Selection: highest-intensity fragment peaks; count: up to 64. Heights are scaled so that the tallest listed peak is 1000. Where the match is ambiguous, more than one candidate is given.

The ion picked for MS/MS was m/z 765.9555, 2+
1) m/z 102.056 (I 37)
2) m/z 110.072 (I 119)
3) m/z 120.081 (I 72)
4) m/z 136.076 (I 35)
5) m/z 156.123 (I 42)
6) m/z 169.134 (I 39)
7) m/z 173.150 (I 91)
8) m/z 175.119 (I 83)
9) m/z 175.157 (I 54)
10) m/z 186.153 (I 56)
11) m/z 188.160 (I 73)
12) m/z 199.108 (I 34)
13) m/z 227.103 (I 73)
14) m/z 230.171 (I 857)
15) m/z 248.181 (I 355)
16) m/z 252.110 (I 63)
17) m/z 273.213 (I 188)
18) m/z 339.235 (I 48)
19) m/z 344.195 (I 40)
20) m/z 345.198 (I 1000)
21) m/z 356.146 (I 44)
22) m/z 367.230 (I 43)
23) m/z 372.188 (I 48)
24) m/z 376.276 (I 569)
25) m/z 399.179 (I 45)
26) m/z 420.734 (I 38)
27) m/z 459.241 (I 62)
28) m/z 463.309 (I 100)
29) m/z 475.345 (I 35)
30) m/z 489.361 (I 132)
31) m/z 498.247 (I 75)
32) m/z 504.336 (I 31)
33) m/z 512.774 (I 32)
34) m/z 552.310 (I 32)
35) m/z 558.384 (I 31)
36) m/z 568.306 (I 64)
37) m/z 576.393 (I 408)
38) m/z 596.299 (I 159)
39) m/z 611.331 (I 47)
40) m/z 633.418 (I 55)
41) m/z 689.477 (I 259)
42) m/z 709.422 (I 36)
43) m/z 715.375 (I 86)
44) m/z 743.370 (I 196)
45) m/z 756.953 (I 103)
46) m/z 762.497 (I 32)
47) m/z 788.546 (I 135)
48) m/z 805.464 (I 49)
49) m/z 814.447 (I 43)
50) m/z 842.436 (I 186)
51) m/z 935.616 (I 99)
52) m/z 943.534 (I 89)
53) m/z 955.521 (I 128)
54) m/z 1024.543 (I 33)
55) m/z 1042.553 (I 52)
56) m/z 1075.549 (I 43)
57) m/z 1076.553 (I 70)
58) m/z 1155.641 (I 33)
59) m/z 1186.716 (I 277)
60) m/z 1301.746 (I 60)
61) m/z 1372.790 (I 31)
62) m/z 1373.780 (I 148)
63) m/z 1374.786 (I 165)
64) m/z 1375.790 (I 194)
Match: [TMT6plex]-N[Deamidated]GGHFVISIK[TMT6plex]
Est. probability: 99%
Alternative assignments: none close
Elemental formula: C65[13C]8H117N15[15N]2O18
Monoisotopic mass: 1529.8972 Da
Error: -0.5 ppm
Matched intensity: 67%
Backbone bonds with an ion: 8 of 9
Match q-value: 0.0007
Labelled peaks: b1 (345.198) | tag ion (230.171) | y1 (376.276) | y3 (576.393) | y9 (1186.716) | y4 (689.477) | b5 (743.370) | b6 (842.436) | b4 (596.299) | y5 (788.546) | y2 (489.361) | b7 (955.521) | H immonium (110.072) | parent-H2O^2+ (756.953) | y6 (935.616) | a5 (715.375) | F immonium (120.081) | a4 (568.306) | internal GGH (252.110) | b3 (459.241) | b8 (1042.553) | b5^2+ (372.188) | internal GGHF (399.179) | a6 (814.447) | b8-H2O (1024.543) | b9 (1155.641) | b8-H2O^2+ (512.774) | y3-H2O (558.384)

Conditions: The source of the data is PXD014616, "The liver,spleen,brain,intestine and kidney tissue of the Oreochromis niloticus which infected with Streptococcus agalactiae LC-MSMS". This sample is of Oreochromis niloticus niloticus origin. Digestion was done with trypsin. MS/MS on Q Exactive, fragmentation by HCD.